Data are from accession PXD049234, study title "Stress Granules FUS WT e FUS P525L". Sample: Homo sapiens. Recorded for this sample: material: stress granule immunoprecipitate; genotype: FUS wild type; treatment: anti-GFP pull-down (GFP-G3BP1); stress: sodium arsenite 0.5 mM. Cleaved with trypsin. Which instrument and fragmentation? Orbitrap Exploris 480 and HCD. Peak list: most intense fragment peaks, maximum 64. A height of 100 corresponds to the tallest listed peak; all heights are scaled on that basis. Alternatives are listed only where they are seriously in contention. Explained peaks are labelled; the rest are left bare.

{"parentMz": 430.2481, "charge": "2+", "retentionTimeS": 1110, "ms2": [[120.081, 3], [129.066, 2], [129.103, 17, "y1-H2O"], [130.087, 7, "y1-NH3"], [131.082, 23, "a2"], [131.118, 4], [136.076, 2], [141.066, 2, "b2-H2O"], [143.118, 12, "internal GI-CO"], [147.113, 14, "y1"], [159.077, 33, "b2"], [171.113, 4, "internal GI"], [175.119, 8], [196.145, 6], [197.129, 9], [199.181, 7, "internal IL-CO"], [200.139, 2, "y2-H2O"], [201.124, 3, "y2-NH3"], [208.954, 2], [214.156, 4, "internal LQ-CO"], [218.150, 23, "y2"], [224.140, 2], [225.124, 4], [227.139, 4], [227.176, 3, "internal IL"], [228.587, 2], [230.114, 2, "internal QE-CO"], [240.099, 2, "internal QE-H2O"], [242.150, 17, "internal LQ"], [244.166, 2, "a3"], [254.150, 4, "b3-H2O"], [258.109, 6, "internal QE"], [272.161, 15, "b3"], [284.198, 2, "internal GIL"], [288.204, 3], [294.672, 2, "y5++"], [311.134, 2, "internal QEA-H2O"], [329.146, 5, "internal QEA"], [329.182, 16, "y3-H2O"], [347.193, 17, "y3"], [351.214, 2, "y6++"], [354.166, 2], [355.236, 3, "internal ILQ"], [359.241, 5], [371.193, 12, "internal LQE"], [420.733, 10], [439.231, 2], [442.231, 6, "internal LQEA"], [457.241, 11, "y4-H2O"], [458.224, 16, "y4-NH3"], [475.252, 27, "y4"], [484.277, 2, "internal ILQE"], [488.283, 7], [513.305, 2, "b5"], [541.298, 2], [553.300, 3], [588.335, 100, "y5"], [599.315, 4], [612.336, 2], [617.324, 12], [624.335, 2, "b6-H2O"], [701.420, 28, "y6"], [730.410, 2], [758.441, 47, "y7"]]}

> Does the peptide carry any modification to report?
None.

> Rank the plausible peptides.
TGILQEAK - high